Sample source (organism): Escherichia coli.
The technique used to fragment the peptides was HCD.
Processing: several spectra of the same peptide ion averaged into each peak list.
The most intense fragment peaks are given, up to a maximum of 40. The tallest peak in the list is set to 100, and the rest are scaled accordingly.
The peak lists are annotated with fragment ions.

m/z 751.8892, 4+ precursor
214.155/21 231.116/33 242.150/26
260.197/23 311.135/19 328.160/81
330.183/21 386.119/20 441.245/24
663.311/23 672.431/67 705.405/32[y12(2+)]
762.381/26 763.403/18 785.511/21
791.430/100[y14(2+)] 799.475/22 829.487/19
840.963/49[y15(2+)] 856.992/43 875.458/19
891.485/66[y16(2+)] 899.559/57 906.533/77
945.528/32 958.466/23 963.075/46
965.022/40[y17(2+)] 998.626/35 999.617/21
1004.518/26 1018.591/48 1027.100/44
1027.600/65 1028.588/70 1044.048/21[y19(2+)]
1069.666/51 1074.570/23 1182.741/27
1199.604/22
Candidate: LNM(ox)GPEFLSAFTVGDQLLWGAAEPLRR (0.60); something else (0.40)